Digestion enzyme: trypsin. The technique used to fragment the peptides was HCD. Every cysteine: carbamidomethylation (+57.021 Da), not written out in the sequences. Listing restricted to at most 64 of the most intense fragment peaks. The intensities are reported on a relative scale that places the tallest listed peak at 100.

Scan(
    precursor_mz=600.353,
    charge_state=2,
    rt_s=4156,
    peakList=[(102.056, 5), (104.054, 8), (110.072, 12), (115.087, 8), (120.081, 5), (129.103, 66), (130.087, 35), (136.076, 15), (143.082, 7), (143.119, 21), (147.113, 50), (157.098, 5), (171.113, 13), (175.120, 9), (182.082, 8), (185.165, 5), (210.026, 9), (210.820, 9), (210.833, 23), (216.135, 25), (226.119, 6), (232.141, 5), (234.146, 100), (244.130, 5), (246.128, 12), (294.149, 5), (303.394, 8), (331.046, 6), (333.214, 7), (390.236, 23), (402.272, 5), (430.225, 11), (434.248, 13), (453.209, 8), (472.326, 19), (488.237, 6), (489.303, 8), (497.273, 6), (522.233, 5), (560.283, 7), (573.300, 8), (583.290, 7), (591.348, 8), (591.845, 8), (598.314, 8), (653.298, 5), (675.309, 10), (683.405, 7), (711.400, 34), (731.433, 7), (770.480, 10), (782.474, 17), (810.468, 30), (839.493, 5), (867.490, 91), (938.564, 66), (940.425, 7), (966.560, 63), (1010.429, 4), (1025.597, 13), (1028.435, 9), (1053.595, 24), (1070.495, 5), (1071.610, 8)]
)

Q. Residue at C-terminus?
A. Lysine (K).

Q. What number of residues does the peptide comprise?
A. 11 residues.

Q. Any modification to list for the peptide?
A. No, there is none to report.

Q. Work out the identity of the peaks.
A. y1 +K at 147.113; y2 +S at 234.146; y3 +V at 333.214; y4 +G at 390.236; y5 +V at 489.303; y8 +PAL at 770.480; b3 +CIR at 430.225; b5 +PA at 598.314; b6 +L at 711.400; b7 +V at 810.468; b8 +G at 867.490; b8^2 at 434.248; b9 +V at 966.560; b10 +S at 1053.595; y1-18 at 129.103; y1-17 at 130.087; y2-18 at 216.135; a2 at 246.128; a6 at 683.405; a7 at 782.474; a8 at 839.493; a9 at 938.564; a10 at 1025.597; prec-18^2 at 591.348; int VG at 157.098; int GVS-18 at 226.119; int GVS at 244.130; prec-18^2 M+1 at 591.845

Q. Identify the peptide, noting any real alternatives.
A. CIRPALVGVSK [0.99]

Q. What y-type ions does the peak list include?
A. y1, y2, y3, y4, y5 and y8.

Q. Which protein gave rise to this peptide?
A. GrpE protein homolog, mitochondrial (Roe1, P48604), residues 202 to 212; the same sequence is also encoded elsewhere (other genes: 1).

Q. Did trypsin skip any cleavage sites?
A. The peptide contains none.